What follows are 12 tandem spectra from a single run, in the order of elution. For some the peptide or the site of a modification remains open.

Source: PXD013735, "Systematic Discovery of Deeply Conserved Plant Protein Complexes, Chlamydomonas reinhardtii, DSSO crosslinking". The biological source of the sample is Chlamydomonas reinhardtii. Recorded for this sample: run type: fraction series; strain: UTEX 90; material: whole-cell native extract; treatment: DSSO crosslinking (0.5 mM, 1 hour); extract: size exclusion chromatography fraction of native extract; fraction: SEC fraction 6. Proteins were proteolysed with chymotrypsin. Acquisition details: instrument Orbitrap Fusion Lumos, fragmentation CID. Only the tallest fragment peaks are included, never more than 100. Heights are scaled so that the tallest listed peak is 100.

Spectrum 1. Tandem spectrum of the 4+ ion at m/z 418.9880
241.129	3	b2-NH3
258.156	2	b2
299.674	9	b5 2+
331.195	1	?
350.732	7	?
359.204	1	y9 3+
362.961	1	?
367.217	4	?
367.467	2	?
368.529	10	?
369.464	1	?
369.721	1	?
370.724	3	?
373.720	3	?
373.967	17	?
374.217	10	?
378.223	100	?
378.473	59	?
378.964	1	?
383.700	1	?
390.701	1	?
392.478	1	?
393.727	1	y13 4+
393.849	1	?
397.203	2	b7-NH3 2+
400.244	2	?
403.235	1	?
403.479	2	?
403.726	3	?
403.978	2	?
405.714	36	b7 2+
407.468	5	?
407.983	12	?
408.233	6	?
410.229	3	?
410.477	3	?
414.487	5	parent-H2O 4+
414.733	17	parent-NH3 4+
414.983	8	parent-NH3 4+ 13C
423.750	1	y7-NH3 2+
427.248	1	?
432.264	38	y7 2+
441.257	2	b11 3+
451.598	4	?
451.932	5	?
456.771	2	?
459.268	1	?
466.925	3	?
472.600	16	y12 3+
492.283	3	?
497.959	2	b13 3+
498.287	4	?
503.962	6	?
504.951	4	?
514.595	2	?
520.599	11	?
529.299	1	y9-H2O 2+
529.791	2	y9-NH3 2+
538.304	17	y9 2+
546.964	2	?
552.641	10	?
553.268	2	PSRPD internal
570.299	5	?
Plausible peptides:
1) TRPSRPDKARRLGY (highly likely)
Bonds covered: 6 of 13 | Source protein: Ribosomal protein L15 (CHLRE_02g091100v5, A0A2K3E189)

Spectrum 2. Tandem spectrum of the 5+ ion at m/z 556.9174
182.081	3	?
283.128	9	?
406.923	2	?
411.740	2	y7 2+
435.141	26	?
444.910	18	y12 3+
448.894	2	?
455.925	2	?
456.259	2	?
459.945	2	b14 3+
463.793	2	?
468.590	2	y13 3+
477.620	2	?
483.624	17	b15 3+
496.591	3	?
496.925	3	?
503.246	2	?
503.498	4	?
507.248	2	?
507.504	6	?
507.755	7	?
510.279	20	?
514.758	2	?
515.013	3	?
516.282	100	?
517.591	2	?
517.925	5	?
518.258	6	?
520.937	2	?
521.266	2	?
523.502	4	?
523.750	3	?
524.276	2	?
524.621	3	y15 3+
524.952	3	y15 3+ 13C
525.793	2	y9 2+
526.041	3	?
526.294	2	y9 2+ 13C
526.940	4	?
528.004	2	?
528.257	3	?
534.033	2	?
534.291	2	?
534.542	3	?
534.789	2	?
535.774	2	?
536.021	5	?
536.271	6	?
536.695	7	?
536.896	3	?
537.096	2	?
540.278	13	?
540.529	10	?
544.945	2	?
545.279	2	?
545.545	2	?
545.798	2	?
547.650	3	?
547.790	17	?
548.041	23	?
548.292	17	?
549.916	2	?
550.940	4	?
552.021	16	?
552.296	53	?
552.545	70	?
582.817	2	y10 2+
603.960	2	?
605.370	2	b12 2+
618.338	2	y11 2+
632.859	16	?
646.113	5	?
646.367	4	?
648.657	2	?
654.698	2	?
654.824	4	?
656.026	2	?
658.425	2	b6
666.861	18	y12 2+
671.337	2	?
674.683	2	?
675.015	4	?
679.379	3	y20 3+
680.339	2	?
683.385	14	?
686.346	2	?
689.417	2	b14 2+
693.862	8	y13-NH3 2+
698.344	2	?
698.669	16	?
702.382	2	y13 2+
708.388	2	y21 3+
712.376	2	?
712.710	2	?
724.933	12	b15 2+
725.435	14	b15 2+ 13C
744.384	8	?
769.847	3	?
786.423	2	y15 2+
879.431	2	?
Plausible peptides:
1) AKTKTKSPAKPAPAAPANLDTEVAKKF (highly likely)
Bonds covered: 9 of 26 | Source protein: PB1 domain-containing protein (CHLRE_10g430501v5, A0A2K3D9U2)

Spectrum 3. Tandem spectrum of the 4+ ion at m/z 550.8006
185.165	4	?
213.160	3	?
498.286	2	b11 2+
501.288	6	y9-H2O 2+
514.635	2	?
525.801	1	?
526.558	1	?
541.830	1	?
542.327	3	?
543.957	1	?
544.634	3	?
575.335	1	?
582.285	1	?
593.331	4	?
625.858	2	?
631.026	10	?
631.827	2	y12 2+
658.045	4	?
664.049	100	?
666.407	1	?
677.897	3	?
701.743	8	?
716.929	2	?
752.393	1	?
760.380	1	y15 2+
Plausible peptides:
1) RVVAAALGEAGADADPKAAKRY (about even)

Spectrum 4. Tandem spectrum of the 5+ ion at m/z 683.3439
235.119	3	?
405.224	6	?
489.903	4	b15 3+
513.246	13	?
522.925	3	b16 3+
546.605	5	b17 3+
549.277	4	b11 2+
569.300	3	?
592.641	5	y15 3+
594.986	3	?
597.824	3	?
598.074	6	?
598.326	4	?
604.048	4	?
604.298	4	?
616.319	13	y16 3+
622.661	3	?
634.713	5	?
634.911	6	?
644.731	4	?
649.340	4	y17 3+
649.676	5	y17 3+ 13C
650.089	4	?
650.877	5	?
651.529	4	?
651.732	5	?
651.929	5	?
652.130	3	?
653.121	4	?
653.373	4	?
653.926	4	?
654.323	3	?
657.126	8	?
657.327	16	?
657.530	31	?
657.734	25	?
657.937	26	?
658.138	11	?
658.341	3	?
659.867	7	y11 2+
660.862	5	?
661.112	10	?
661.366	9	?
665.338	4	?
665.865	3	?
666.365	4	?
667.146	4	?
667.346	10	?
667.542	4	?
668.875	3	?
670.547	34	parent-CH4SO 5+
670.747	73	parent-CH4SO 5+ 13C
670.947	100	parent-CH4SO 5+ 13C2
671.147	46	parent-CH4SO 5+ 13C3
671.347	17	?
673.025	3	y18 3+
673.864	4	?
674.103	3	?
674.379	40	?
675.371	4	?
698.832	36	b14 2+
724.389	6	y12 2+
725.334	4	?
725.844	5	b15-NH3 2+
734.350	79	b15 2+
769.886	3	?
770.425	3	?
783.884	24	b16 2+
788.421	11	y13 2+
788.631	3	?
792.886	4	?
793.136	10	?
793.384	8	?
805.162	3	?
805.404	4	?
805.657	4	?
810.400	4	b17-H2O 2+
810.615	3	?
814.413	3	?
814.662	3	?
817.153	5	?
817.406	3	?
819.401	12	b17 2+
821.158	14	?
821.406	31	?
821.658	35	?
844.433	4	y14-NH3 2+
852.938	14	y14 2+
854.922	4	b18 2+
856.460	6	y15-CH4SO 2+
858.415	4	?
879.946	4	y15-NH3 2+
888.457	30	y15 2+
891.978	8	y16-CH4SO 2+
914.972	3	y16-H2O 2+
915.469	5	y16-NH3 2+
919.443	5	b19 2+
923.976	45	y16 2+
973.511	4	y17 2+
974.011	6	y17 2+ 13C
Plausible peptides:
1) ERSNTPGARGAPSDAVAAEQEKERANRM(+15.99)ATIL (highly likely)
Bonds covered: 9 of 31 | Source protein: Eukaryotic translation initiation factor 3 subunit A (CHLRE_13g564250v5, A0A2K3CZ51)

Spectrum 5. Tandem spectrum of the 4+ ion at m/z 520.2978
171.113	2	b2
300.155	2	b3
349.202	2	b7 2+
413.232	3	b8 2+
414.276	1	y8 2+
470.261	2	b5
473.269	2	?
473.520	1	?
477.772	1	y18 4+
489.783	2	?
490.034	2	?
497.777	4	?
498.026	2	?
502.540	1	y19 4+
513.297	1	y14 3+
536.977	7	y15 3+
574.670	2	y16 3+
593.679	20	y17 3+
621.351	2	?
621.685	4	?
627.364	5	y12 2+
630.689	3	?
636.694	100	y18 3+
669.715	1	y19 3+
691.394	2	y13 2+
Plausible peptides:
1) AVEGIARQPEAEGKIRGALL (highly likely)
Bonds covered: 9 of 19 | Source protein: ATP synthase subunit c, chloroplastic (atpH, Q37304)

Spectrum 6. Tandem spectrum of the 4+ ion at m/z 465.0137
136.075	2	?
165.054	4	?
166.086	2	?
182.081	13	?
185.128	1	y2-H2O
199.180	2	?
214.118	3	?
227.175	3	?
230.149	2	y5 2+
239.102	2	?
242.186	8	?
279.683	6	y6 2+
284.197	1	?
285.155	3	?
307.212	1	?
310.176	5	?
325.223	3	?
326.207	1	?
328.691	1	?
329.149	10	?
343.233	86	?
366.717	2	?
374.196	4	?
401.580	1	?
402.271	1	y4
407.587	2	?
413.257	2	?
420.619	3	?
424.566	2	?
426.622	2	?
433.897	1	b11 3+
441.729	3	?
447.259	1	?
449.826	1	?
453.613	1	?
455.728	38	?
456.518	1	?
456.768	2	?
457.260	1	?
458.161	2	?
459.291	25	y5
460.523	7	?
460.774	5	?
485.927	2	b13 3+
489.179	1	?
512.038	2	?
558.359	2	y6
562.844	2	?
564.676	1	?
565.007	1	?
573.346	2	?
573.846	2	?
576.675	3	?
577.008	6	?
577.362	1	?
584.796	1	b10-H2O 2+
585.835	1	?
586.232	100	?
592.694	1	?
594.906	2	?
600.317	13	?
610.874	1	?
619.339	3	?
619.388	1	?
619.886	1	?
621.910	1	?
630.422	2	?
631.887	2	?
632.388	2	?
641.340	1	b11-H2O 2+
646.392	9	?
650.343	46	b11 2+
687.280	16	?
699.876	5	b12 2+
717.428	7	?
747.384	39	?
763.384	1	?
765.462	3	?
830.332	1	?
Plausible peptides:
1) AVREDQFRPSLVGAKAL (about even)

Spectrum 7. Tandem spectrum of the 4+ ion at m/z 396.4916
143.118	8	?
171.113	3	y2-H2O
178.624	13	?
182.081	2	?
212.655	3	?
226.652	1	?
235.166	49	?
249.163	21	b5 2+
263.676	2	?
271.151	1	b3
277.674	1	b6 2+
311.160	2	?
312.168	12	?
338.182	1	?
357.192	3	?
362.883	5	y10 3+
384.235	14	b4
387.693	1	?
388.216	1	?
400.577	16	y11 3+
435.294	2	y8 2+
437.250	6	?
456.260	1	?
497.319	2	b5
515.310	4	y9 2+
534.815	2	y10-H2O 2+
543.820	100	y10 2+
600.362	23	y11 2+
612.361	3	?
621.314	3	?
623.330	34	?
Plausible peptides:
1) GRGLLGC(+57.02)TIKPKLGL (highly likely)
Bonds covered: 5 of 14 | Source protein: Ribulose bisphosphate carboxylase large chain (rbcL, P00877)

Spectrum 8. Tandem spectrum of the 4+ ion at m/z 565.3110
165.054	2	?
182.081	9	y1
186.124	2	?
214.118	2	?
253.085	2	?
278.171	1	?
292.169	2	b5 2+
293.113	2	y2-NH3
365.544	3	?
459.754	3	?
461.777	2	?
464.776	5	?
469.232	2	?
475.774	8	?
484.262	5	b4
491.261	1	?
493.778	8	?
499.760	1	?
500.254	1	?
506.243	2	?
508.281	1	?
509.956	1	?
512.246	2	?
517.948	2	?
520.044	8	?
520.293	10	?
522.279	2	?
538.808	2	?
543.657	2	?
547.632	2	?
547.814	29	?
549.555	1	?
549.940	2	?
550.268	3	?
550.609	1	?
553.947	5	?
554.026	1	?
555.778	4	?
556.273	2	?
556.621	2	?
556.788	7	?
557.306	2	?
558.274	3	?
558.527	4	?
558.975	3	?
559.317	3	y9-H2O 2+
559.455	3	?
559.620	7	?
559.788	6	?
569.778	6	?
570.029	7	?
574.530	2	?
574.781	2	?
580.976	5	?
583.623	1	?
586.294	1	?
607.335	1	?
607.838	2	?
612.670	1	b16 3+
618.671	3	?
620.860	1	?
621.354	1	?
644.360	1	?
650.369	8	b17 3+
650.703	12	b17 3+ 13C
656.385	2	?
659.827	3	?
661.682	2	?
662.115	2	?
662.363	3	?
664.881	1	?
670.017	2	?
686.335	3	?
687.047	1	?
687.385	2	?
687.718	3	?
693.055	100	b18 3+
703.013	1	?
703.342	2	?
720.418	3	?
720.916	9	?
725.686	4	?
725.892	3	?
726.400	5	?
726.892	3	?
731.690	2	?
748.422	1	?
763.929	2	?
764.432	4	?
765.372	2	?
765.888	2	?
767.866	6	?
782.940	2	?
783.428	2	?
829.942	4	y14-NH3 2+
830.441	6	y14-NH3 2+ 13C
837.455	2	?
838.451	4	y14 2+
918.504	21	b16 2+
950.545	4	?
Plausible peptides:
1) RVNNVEIPNSKRIEVSLQY (highly likely)
Bonds covered: 5 of 18 | Source protein: Uncharacterized protein (CHLRE_12g493950v5, A8JDP6)

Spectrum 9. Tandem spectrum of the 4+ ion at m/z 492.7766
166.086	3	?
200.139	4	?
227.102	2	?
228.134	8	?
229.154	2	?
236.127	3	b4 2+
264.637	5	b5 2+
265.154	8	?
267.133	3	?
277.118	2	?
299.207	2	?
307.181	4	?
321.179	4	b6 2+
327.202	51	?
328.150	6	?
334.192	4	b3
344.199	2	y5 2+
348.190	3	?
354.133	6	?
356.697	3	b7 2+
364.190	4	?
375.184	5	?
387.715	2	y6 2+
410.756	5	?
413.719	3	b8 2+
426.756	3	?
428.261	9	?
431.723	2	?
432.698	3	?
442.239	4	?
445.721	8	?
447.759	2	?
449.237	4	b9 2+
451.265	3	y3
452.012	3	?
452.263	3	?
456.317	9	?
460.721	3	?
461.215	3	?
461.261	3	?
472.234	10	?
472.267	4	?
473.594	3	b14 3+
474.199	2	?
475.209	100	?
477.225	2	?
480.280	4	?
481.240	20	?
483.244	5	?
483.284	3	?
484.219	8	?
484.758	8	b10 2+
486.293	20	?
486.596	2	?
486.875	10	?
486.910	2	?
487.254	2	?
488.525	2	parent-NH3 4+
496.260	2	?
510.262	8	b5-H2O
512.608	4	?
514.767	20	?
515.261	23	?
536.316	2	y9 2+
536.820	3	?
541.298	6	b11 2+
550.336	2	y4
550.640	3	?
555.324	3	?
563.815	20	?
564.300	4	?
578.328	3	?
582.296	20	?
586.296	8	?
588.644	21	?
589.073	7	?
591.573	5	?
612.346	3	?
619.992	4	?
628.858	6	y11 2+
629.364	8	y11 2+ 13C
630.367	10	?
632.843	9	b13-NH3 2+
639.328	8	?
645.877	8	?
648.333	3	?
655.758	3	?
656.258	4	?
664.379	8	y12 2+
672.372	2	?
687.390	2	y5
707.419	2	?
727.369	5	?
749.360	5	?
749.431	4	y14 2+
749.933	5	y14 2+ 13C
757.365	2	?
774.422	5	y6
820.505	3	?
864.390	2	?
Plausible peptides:
1) HVPHGLANAALISHVIRY (highly likely)
Bonds covered: 13 of 17

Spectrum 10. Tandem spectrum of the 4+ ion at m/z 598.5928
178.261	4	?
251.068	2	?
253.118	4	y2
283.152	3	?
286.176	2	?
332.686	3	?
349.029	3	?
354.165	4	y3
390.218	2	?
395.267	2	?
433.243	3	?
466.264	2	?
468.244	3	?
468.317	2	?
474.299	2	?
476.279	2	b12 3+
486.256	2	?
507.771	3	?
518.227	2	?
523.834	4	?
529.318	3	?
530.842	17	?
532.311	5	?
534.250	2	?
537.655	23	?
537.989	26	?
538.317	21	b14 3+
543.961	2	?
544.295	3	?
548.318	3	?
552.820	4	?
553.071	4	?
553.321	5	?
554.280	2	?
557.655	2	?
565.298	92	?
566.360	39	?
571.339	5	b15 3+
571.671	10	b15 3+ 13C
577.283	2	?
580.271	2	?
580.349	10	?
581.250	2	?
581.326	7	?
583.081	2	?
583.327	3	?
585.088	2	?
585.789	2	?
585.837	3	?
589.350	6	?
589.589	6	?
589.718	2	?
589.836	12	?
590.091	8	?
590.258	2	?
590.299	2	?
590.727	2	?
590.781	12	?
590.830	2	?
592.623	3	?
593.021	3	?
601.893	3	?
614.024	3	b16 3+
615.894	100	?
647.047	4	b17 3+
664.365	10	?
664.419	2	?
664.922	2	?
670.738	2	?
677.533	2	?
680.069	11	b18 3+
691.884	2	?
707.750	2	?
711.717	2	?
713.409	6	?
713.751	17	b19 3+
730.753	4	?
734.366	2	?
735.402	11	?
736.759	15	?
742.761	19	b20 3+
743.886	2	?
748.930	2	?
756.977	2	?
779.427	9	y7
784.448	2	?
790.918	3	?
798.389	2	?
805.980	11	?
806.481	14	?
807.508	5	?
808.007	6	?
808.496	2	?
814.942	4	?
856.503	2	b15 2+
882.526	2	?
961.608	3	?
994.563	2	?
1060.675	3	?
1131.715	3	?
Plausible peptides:
1) IVIRKRDNFVGQSVVQVVTSF (highly likely)
Bonds covered: 8 of 20 | Source protein: FAS1 domain-containing protein (CHLRE_09g394200v5, A0A2K3DDA0)

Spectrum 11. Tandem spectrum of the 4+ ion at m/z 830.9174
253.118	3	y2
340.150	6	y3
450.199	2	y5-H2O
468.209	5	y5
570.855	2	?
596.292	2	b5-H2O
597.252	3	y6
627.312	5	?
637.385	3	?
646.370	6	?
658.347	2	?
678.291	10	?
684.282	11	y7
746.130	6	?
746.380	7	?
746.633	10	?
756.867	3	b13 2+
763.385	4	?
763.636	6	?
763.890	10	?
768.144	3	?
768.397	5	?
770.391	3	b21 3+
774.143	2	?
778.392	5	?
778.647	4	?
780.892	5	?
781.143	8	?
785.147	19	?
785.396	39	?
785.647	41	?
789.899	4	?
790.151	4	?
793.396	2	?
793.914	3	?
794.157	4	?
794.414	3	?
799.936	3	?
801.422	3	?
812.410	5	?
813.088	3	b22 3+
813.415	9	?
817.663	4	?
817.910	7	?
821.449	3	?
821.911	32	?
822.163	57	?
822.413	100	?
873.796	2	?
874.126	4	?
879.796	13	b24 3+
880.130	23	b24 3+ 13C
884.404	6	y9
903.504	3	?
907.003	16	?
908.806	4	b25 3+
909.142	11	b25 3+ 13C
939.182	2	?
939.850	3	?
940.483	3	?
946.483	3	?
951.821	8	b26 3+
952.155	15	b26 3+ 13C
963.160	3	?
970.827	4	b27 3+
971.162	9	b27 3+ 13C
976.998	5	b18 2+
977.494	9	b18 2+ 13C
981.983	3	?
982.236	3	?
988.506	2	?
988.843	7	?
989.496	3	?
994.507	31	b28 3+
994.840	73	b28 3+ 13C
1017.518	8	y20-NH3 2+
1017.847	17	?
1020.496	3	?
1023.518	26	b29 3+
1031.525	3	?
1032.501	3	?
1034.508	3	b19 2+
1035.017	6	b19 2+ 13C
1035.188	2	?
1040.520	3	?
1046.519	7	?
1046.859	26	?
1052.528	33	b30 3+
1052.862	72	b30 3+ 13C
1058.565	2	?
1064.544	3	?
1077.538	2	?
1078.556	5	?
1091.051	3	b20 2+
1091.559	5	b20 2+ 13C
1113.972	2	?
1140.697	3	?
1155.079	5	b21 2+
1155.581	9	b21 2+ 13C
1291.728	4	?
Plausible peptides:
1) LLEEEQRGGEEEIVAKAADIQKSISEGASSF (highly likely)
Bonds covered: 13 of 30

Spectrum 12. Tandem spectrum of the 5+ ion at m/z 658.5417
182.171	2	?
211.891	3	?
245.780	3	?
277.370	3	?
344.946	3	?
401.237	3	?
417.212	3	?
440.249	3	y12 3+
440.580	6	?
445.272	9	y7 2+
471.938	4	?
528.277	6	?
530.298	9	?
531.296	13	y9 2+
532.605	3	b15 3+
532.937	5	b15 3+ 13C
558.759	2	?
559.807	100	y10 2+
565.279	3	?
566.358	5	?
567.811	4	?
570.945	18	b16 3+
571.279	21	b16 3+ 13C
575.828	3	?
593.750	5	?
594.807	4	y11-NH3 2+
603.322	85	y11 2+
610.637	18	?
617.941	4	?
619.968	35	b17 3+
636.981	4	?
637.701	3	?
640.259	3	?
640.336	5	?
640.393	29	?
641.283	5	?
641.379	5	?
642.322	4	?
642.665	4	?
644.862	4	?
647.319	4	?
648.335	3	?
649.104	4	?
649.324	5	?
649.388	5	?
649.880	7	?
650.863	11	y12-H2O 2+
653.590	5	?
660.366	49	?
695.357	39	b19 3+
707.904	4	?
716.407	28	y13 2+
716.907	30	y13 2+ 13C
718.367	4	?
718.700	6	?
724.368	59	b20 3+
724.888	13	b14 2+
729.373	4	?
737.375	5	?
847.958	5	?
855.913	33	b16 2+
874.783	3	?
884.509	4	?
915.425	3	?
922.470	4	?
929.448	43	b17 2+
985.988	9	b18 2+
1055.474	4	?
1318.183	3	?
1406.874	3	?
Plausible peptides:
1) RITVAAQQSAHDAVM(+15.99)DFILSGGDFVRQARL (highly likely)
Bonds covered: 9 of 29